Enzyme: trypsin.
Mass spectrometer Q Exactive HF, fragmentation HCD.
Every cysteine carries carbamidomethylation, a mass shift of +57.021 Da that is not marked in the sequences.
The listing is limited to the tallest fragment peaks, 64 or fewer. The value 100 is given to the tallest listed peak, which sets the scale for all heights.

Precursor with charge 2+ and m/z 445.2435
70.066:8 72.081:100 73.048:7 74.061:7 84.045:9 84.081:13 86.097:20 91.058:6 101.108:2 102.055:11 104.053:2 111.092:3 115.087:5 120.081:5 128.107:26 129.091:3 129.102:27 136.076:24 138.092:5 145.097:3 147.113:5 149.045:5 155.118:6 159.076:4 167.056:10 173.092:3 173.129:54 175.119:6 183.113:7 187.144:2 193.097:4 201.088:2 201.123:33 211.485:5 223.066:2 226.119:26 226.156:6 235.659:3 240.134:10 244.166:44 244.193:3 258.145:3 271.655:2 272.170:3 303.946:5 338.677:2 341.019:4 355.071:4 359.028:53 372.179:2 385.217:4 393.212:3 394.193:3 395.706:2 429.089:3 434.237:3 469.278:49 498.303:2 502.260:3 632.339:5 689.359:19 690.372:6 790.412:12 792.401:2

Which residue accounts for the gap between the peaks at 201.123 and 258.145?
It works out to 57.022, which fits glycine (G) (residue mass 57.021).

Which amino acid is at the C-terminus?
Lysine, K.

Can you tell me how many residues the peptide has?
Residue count: 8.

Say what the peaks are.
y1 at 147.11, y2 at 244.17, y4 at 469.28, y5 at 632.34, y6 at 689.36, y7 at 790.41, y7²⁺ at 395.71, b2 at 201.12, b3 at 258.15, y1-H2O at 129.10, y2-H2O at 226.16, b2-H2O at 183.11, b3-H2O at 240.13, a2 at 173.13, int. TG at 159.08, int. PQ at 226.12, immonium P at 70.07, immonium V at 72.08, immonium T at 74.06, immonium Q-NH3 at 84.05, immonium K-NH3 at 84.08, immonium K at 101.11, immonium Y at 136.08

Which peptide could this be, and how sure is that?
1. VTGYPQPK	near certain

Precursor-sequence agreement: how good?
Calculated m/z 445.2425 implies an error of +2.2 ppm.

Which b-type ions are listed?
b2 and b3.

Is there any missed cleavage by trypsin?
The peptide contains none.

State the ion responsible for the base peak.
That's immonium V at m/z 72.081, in other words the immonium ion of valine.